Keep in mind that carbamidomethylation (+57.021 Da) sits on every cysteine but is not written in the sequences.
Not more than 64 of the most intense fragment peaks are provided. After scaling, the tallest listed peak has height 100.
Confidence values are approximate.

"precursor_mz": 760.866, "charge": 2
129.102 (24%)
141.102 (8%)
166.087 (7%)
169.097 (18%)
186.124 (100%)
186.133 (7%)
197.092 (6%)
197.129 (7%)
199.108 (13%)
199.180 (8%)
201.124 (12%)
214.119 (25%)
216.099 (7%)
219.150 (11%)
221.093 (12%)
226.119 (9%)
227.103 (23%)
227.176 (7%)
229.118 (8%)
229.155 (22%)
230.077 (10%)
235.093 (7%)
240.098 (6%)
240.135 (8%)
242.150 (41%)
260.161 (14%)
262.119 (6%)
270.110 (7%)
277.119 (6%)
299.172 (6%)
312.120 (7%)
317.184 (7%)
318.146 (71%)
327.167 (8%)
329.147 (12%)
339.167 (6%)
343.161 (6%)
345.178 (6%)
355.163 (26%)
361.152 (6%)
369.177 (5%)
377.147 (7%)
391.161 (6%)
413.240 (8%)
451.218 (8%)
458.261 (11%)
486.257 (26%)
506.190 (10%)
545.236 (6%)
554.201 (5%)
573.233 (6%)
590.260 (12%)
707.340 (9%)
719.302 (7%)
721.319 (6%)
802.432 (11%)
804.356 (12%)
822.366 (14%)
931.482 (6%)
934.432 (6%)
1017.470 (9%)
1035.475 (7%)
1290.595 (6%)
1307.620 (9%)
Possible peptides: {"NVDNFEKSTPEQL": "99%"}
Modified residues: none
Share of listed intensity explained: 48%
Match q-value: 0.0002
Protein's organism: Caenorhabditis elegans
Precursor neutral mass: 1519.717 Da
Peptide ends: one end was not made by the enzyme
Order not shown by the fragments: N1-V2, N4-F5, K7-S8, P10-E11, Q12-L13
Assigned peaks: a2 (186.124), b2-NH3 (197.092), b2 (214.119), y2-H2O (242.150), y2 (260.161), internal-KST-H2O (299.172), b3-NH3 (312.120), internal-KST (317.184), internal-EKS-H2O (327.167), b3 (329.147), internal-EKS (345.178), internal-PEQ (355.163), internal-DNF (377.147), internal-NFE (391.161), y4 (486.257), internal-DNFE (506.190), b5-NH3 (573.233), b5 (590.260), b6 (719.302), y7 (802.432), y8 (931.482), b8 (934.432), b9-H2O (1017.470), b9 (1035.475), y11-NH3 (1290.595), y11 (1307.620)

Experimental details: Organism(s): Caenorhabditis elegans. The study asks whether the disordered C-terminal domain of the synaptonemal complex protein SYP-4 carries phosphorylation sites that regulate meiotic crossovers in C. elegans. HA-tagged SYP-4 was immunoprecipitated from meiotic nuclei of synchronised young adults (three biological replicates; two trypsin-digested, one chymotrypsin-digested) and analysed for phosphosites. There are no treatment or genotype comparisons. Cleavage enzyme: chymotrypsin.